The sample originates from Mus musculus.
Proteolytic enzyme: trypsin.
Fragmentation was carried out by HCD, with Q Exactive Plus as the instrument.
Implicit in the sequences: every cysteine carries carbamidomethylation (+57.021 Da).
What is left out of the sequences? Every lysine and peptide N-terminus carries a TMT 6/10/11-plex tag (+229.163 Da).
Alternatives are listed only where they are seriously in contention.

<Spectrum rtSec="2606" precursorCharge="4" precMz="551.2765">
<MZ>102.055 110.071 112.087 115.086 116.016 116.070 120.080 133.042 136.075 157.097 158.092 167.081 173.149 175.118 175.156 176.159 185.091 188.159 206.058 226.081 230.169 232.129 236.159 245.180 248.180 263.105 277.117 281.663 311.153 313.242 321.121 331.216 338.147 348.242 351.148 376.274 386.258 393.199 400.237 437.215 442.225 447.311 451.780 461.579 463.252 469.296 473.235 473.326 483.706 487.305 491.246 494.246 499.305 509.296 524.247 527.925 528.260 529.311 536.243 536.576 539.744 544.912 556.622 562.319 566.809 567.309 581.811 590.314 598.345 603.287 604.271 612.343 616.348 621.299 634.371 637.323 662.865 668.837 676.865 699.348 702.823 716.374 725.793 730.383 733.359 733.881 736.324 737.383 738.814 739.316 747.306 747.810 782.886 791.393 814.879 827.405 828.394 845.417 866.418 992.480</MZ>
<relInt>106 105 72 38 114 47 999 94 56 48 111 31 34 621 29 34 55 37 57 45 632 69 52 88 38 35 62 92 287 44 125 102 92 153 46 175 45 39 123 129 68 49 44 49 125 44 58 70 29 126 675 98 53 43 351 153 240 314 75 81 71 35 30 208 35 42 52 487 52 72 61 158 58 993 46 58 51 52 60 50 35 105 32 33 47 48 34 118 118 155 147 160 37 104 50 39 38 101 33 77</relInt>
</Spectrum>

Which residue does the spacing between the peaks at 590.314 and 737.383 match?
The gap comes to 147.069. The residue that fits is phenylalanine (F), residue mass 147.068.

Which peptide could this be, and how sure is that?
1) TCVFEKENDPSVM[Dioxidation]R (0.90)

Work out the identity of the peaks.
175.118 [y1], 338.147 [y2], 437.215 [y3], 524.247 [y4], 621.299 [y5], 311.153 [y5^2], 736.324 [y6], 668.837 [y9^2], 733.359 [y10^2], 331.216 [b1], 491.246 [b2], 590.314 [b3], 737.383 [b4], 866.418 [b5], 612.343 [b6^2], 676.865 [b7^2], 733.881 [b8^2], 791.393 [b9^2], 158.092 [y1-17], 321.121 [y2-17], 603.287 [y5-18], 604.271 [y5-17], 473.235 [b2-18], 782.886 [b9-17^2], 463.252 [a2], 562.319 [a3], 157.097 [internal PS-28], 167.081 [internal PS-18], 185.091 [internal PS], 263.105 [internal VM[Dioxidation]], 277.117 [internal FE], 469.296 [internal EK-18], 487.305 [internal EK], 616.348 [internal EKE], 634.371 [internal FEK], 716.374 [internal KEND], 102.055 [imm. E], 112.087 [imm. R-17], 120.080 [imm. F], 133.042 [imm. C(cam)], 230.169 [tag ion]

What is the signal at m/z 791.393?
The ion observed at m/z 791.393 is b9^2. It represents the first 9 residues (TCVFEKEND), charge 2+.

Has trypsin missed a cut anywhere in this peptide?
The count is 1, after K6.

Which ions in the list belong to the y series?
y1, y2, y3, y4, y5, y6, y9 and y10.